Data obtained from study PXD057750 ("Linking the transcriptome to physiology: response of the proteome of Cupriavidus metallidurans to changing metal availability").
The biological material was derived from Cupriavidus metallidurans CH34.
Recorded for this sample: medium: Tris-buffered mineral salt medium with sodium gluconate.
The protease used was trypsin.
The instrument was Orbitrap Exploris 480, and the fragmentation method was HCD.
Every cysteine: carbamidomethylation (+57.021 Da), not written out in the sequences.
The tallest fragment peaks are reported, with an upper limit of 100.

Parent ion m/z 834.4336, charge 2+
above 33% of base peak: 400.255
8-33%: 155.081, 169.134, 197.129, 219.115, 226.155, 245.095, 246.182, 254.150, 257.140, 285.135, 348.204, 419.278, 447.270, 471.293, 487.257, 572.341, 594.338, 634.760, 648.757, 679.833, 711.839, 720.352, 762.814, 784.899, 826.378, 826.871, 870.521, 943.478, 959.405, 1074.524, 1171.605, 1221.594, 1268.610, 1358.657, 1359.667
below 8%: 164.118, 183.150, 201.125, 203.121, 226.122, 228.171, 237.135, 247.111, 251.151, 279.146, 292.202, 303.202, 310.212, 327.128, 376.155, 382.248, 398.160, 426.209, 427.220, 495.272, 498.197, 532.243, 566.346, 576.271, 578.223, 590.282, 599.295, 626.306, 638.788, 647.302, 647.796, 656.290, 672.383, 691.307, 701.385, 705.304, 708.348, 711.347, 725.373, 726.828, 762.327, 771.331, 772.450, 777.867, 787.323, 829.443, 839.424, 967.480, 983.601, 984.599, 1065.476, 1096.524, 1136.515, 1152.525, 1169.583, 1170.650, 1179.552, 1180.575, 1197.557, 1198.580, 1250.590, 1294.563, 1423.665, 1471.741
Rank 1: VPLHFMNQETAPGVK (0.99)
Calculated monoisotopic mass: 1666.8501 Da | Precursor mass error: +1.5 ppm | Intensity explained: 59% | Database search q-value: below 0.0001 | Protein match: Large ribosomal subunit protein bL25 (rplY, Q1LRQ2) | Species: Cupriavidus metallidurans | Observed mass: 1666.853 Da
Explained peaks: 155.081 internal-PG | 169.134 a2 | 197.129 b2 | 228.171 y2-H2O | 246.182 y2 | 251.151 internal-LH | 254.150 internal-PGV | 257.140 internal-HF-CO | 285.135 internal-HF | 292.202 b3-H2O | 303.202 y3 | 310.212 b3 | 348.204 internal-PLH | 400.255 y4 | 419.278 a4 | 447.270 b4 | 471.293 y5 | 495.272 internal-PLHF | 566.346 a5 | 572.341 y6 | 590.282 b10-H2O++ | 594.338 b5 | 599.295 b10++ | 679.833 y12++ | 701.385 y7 | 711.839 b13++ | 725.373 b6 | 784.899 y14++ | 829.443 y8 | 839.424 b7 | 943.478 y9 | 967.480 b8 | 1074.524 y10 | 1096.524 b9 | 1169.583 a10 | 1179.552 b10-H2O | 1197.557 b10 | 1221.594 y11 | 1250.590 b11-H2O | 1268.610 b11 | 1358.657 y12 | 1359.667 y12 M+1 | 1471.741 y13